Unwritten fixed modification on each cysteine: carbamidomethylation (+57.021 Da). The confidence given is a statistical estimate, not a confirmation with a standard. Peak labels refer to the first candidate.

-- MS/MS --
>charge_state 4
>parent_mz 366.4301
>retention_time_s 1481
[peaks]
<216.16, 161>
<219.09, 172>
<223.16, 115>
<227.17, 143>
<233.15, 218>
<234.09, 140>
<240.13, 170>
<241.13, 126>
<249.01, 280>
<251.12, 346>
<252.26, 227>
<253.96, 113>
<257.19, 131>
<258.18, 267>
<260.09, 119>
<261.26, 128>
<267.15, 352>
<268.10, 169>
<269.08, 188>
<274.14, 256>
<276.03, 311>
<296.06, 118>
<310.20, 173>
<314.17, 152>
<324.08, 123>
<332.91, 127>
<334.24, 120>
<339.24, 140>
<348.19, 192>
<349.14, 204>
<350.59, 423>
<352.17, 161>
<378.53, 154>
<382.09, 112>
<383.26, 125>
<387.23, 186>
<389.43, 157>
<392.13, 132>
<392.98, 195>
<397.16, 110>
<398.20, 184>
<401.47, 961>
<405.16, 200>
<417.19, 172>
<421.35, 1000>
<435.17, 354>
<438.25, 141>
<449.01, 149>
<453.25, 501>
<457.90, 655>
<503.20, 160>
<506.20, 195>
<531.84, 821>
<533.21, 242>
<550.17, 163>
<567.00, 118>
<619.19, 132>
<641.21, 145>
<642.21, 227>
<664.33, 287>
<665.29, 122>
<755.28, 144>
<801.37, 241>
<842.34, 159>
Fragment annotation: 216.16: b2 | 267.15: y4^2 | 276.03: y2 | 401.47: y6^2 | 405.16: y3 | 457.90: y7^2 | 533.21: y4 | 567.00: y9^2 | 664.33: y5 | 665.29: y5 iso1 | 801.37: y6
Best hit: SQDAFLHMKEEK
Confidence: secure
Elemental formula: C63H99N17O21S; Precursor mass error: -0.6 ppm; Explained intensity: 25%; Backbone bonds with an ion: 8 of 11; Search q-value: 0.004; Species: Bacillus subtilis

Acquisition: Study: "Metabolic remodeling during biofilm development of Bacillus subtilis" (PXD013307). Species of origin: Bacillus subtilis subsp. subtilis NCIB 3610 = ATCC 6051 = DSM 10. Sample conditions: strain: NCIB 3610; material: pellicle biofilm cells; time: 28 h. Proteins were digested with trypsin. Fragment ions were generated by HCD. Fragment masses are of low resolution, good to about 0.5 m/z.